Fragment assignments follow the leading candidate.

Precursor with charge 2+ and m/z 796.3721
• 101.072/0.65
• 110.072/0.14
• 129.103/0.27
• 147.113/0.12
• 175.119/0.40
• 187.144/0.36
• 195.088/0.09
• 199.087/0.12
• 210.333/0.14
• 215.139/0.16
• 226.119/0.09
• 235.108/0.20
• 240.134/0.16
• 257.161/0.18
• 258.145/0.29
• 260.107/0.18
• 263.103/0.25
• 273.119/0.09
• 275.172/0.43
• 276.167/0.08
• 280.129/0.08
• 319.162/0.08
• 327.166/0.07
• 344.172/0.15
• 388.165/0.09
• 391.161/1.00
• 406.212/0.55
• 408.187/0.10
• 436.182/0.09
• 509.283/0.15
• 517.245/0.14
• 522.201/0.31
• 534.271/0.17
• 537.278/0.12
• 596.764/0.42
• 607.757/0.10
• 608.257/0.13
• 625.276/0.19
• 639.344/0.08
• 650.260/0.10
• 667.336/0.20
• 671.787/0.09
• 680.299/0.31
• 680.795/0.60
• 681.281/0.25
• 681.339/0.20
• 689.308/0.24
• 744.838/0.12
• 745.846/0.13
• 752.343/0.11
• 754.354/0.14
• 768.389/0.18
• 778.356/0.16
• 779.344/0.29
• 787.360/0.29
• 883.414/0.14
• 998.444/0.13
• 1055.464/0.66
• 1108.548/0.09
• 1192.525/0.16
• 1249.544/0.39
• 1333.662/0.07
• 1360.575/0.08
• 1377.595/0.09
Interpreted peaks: {"y1": 175.119, "y2": 276.167, "y5": 639.344, "y6": 768.389, "y7": 883.414, "y8": 998.444, "y9": 1055.464, "y10": 1192.525, "y10^2+": 596.764, "y11": 1249.544, "y11^2+": 625.276, "y12": 1377.595, "y12^2+": 689.308, "y13^2+": 745.846, "b2": 215.139, "b5": 537.278, "y12-NH3": 1360.575, "y12-H2O^2+": 680.299, "y12-NH3^2+": 680.795, "a2": 187.144, "a5": 509.283, "precursor-H2O^2+": 787.360, "Q immonium": 101.072, "H immonium": 110.072}
Putative peptide: TLQGHGDDEYTVTR, probability 99%
Calculated monoisotopic mass: 1590.7274 Da
Precursor error: +1.4 ppm
Protein match: Major antigen-like (LOC116302483, A0A6P8IMP2)
Protein positions: 180-193
Precursor neutral mass: 1590.730 Da
Order not shown by the fragments: Y10-V12

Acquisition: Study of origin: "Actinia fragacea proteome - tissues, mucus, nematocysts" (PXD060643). Source organism: Actinia fragacea. Sample details: extract: SDT buffer protein extract, trypsin digest. The peptides come from proteins digested with trypsin. Spectra from Q Exactive HF, fragmentation method HCD.